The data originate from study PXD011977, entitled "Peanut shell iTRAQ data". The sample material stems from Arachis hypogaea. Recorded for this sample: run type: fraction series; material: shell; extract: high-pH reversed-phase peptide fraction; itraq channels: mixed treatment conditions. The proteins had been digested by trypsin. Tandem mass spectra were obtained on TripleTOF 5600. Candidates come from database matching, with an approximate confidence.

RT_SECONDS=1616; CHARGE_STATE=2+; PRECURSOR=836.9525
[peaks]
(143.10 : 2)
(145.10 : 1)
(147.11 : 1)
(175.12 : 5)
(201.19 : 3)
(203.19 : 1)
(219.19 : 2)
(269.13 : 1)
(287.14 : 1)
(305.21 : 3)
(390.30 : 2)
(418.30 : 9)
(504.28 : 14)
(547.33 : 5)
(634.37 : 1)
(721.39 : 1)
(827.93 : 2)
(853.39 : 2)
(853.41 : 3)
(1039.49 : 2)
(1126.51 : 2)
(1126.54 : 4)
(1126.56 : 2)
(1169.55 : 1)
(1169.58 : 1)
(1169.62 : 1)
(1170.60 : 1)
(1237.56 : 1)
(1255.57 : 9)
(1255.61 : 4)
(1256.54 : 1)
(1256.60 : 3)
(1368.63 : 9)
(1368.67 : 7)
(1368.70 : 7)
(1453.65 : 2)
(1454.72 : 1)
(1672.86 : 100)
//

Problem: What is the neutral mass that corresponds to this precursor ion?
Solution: It comes to 1671.890 Da, via (m/z − 1.00728) × 2.

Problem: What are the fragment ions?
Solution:
- 175.12: y1 +R
- 504.28: y4 +SLE
- 853.41: y7 +SFD
- 1039.49: y9 +SV
- 1126.54: y10 +S
- 1255.57: y11 +E
- 418.30: b1 +(+304.21)-I
- 547.33: b2 +E
- 634.37: b3 +S
- 721.39: b4 +S
- 1169.62: b8
- 1237.56: y11-H2O
- 390.30: a1
- 827.93: precursor-H2O^2
- 1672.86: precursor
- 305.21: cleaved tag

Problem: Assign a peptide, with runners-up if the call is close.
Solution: (+304.21)-IESSVSFDSLER - near certain, 99%

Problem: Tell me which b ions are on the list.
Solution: b1, b2, b3, b4 and b8.

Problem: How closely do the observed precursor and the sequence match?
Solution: Calculated m/z: 836.9384; error: +16.9 ppm.